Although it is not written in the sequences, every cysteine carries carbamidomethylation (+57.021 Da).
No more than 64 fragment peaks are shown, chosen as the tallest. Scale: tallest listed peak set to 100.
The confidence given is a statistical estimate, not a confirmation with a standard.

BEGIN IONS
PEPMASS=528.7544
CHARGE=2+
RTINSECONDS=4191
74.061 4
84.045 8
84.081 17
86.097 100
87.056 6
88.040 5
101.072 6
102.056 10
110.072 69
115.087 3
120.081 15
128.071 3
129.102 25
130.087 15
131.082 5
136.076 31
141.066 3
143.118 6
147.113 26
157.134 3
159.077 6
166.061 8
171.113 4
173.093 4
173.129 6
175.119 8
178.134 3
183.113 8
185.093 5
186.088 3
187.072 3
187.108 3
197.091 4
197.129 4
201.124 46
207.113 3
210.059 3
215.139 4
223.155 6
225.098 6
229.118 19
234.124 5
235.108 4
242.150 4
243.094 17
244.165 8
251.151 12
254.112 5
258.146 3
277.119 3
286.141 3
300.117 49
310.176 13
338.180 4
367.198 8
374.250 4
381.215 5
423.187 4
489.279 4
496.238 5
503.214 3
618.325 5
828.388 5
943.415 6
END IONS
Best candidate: IDANFEGYK
P(correct): 99%
Elemental formula: C48H69N11O16
Explained intensity: 54%
Bonds covered: 6 of 8
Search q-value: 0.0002
Protein: NudC domain-containing protein 1 (C44E4.5, A6PVA1)
Position in protein: 13-21
Species: Caenorhabditis elegans
Observed mass: 1055.494 Da
Matched peaks:
86.097 L/I immonium
201.124 a2
136.076 Y immonium
147.113 y1
129.102 y1-H2O
229.118 b2
84.081 K-NH3 immonium
120.081 F immonium
130.087 y1-NH3
310.176 y2
102.056 E immonium
367.198 y3
84.045 E-H2O immonium
87.056 N immonium
943.415 y8
159.077 DA-CO internal
88.040 D immonium
496.238 y4
828.388 y7
187.072 DA internal
186.088 AN internal
277.119 FE internal

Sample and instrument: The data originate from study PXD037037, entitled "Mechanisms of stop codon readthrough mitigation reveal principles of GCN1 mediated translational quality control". Organisms in this study: Caenorhabditis elegans and Homo sapiens. Enzyme used for proteolysis: trypsin. Instrument used: Q Exactive HF. Fragmentation used: HCD.